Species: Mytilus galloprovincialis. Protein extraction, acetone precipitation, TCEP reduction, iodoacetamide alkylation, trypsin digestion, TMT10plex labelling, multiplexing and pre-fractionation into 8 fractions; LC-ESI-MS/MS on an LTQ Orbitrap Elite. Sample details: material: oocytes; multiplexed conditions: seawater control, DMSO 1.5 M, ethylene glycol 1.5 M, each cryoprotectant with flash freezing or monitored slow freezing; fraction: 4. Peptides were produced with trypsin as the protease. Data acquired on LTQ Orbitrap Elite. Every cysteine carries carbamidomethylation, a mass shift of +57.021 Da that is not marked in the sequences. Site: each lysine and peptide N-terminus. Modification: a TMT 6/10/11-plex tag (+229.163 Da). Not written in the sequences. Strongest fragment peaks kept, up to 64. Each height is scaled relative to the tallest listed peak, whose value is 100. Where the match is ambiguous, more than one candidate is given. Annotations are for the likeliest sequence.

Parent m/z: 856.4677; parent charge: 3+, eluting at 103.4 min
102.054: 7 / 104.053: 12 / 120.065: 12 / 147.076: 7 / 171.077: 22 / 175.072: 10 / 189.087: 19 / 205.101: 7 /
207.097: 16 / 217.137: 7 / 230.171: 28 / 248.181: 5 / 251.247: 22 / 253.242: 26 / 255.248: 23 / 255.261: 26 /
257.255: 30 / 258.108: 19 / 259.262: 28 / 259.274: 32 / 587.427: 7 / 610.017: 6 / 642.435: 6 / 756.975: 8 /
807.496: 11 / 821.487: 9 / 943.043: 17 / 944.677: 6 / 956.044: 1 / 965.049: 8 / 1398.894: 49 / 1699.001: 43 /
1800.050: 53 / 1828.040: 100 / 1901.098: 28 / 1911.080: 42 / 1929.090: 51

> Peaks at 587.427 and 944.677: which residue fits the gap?
The separation is 357.250, consistent with lysine (K) with a TMT 6/10/11-plex tag at residue mass 357.258.

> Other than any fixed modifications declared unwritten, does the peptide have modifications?
No, there is none to report.

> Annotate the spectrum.
120.065 (y1 +T), 207.097 (y2 +S), 587.427 (b1 +K), 944.677 (b2 +K), 642.435 (b5^2 +PEL), 1398.894 (b6 +D), 756.975 (b7^2 +N), 821.487 (b8^2 +E), 1699.001 (b9 +G), 1828.040 (b10 +E), 1929.090 (b11 +T), 965.049 (b11^2), 102.054 (y1-H2O), 189.087 (y2-H2O), 1911.080 (b11-H2O), 956.044 (b11-H2O^2), 1800.050 (a10), 1901.098 (a11), 147.076 (int SS-CO), 175.072 (int SS), 104.053 (imm M), 230.171 (cleaved tag)

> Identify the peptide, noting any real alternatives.
KKPELDNEGETMLTSST
Probability: 99%

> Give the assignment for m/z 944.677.
m/z 944.677 is assigned as b2, that is, the first 2 residues (KK), charge 1+.

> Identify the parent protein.
Uncharacterized protein (MGAL_10B073263, A0A8B6BVY1), residues 192 to 208.

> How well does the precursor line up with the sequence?
The m/z calculates to 856.4662, so the error is +1.7 ppm.

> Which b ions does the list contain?
b1, b2, b5, b6, b7, b8, b9, b10 and b11.